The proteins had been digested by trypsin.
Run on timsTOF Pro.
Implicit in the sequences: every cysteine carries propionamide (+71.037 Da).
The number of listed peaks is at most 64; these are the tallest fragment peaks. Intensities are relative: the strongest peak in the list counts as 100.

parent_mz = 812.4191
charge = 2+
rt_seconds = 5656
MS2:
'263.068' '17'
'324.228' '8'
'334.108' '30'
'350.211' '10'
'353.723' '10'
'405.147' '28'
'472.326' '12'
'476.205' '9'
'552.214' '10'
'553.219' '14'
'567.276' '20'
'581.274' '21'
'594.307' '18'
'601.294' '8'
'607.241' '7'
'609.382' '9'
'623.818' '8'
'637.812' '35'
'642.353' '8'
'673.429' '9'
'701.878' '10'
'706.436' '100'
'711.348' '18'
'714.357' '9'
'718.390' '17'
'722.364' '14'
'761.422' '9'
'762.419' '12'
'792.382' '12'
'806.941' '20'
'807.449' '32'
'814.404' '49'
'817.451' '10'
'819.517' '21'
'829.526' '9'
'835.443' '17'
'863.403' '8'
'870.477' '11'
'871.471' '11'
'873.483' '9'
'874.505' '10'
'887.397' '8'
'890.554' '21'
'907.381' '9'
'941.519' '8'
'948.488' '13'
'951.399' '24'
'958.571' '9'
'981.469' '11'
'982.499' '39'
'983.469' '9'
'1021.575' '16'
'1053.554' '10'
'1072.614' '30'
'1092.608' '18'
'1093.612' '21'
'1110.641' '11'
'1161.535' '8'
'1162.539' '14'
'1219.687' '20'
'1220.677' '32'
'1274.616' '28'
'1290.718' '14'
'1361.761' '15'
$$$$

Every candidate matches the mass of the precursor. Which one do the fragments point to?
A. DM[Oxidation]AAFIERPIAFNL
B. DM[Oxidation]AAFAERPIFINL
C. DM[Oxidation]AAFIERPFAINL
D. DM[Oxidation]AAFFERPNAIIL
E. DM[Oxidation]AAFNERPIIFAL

Which one? E, DM[Oxidation]AAFNERPIIFAL. Counting the matched b and y ions gives 8 for A, 8 for B, 8 for C, 8 for D and 19 for E.

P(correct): 99%
Peaks accounted for: b2 (263.07) | internal-PII (324.23) | b3 (334.11) | y3 (350.21) | b4 (405.15) | b8^2+ (476.21) | b5 (552.21) | b10^2+ (581.27) | b11^2+ (637.81) | y6 (673.43) | b12^2+ (711.35) | y7 (829.53) | b8-64 (887.40) | b8 (951.40) | y8 (958.57) | y9 (1072.61) | b10 (1161.54) | y10 (1219.69) | b11 (1274.62) | y11 (1290.72) | y12 (1361.76)